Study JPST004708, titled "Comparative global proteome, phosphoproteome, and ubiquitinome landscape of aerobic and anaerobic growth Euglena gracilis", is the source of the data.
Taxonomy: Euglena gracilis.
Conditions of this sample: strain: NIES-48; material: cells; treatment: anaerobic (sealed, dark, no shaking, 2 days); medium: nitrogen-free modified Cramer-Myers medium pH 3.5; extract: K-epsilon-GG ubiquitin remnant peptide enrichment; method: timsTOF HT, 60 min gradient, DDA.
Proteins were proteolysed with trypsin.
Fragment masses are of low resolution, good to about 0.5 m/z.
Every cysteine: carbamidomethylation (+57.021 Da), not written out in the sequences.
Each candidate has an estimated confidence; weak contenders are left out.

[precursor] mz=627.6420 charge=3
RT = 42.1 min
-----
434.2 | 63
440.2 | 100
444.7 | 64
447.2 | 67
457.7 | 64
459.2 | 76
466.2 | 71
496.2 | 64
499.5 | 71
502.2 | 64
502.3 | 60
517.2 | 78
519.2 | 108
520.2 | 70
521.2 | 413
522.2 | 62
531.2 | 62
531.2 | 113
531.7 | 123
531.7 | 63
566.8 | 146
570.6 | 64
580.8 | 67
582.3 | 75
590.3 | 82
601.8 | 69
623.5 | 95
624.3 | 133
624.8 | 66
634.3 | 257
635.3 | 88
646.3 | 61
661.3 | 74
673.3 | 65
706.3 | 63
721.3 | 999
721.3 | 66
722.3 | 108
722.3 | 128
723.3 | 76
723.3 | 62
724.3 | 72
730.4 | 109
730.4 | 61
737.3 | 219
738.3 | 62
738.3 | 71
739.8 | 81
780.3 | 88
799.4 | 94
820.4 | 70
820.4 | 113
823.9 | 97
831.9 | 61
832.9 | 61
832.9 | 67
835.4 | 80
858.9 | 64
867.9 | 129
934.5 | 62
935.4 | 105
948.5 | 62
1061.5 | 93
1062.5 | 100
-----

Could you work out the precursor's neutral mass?
Evaluating 3 × (m/z − 1.00728) gives 1879.904 Da.

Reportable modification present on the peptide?
None.

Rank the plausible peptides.
FAYAHFPINVSISDDGK
Match probability: 99%
Competing matches: -

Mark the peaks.
* 721.3 = y7
* 521.2 = y5
* 634.3 = y6
* 737.3 = b6
* 624.3 = b11²⁺
* 867.9 = b16²⁺ or y16²⁺
* 531.7 = b9²⁺
* 820.4 = y8
* 1061.5 = b9
* 635.3 = y6 M+1
* 590.3 = b5
* 580.8 = b10²⁺
* 434.2 = y4
* 738.3 = b6 M+1
* 934.5 = y9
* 646.3 = y12²⁺
* 831.9 = y15²⁺

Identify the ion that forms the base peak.
Identity of m/z 721.3: y7 - the last 7 residues (SISDDGK), charge 1+.

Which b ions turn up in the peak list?
b5, b6, b9, b10 and b11.

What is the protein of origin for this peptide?
60S large subunit ribosomal protein uL6 (A0A7L5NU69), residues 94 to 110.